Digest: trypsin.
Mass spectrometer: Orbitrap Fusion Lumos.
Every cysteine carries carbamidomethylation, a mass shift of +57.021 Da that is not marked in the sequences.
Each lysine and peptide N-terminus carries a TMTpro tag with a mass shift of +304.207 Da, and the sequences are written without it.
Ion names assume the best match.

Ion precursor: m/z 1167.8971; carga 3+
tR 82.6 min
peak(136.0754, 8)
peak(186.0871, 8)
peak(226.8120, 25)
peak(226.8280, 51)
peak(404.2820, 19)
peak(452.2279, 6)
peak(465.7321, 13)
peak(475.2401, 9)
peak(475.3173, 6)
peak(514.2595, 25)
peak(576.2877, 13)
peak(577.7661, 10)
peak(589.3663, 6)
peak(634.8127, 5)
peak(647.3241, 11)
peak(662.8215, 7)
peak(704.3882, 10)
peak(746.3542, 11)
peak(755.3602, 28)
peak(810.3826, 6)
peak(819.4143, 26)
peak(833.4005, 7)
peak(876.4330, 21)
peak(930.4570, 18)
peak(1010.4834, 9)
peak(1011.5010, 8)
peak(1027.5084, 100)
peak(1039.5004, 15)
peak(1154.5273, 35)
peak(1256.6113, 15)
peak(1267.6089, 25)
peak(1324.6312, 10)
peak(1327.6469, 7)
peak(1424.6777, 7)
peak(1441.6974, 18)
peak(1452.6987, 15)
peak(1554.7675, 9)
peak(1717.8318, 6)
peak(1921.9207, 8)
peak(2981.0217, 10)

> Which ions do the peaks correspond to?
475.2401 (y3 +HYR) | 576.2877 (y4 +T) | 647.3241 (y5 +A) | 833.4005 (y6 +W) | 930.4570 (y7 +P) | 465.7321 (y7 2+) | 1027.5084 (y8 +P) | 514.2595 (y8 2+) | 1256.6113 (y10 +TQ) | 1327.6469 (y11 +A) | 1441.6974 (y12 +N) | 1554.7675 (y13 +L) | 1717.8318 (y14 +Y) | 1921.9207 (y16 +GF) | 404.2820 (b1 +V) | 475.3173 (b2 +A) | 589.3663 (b3 +N) | 704.3882 (b4 +D) | 819.4143 (b5 +D) | 876.4330 (b6 +G) | 1039.5004 (b7 +Y) | 1154.5273 (b8 +D) | 1267.6089 (b9 +L) | 1324.6312 (b10 +G) | 1452.6987 (b11 +Q) | 1010.4834 (y8-NH3) | 1424.6777 (y12-NH3) | 1011.5010 (a7) | 186.0871 (AN internal) | 452.2279 (PPWA internal) | 136.0754 (imm Y)

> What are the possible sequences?
VANDDGYDLGQGAGFYLNATQPPWATHYR
Chance of being right: 99%

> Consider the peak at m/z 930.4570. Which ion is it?
The peak at m/z 930.4570 comes from y7, that is, the last 7 residues (PWATHYR), charge 1+.